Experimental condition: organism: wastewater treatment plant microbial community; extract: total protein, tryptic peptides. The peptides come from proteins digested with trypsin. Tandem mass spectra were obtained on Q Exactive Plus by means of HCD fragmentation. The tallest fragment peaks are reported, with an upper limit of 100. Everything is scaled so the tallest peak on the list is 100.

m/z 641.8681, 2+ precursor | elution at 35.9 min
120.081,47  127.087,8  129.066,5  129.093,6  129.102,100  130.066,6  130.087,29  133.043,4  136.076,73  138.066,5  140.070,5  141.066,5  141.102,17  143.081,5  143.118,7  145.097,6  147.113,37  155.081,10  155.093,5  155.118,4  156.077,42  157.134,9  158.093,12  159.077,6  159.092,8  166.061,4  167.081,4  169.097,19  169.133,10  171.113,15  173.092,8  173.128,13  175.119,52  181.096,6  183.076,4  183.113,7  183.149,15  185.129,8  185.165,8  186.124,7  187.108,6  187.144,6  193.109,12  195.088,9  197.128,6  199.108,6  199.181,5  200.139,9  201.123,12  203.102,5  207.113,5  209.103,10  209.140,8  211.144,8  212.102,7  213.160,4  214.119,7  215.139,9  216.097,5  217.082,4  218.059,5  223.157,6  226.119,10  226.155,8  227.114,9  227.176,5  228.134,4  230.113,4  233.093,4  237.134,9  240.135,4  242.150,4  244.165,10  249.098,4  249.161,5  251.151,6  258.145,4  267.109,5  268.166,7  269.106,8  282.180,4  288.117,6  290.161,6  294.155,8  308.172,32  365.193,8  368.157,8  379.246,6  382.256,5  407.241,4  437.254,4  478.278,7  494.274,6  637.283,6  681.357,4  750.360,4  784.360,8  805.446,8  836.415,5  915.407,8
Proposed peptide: IGHVAPLTGPIAH (0.80)
Fragment assignments: 138.066: y1-H2O, 143.118: a2, 156.077: y1, 171.113: b2, 209.103: y2-H2O, 227.114: y2, 290.161: b3-H2O, 308.172: b3, 379.246: a4, 407.241: b4, 437.254: y4, 478.278: b5, 494.274: y5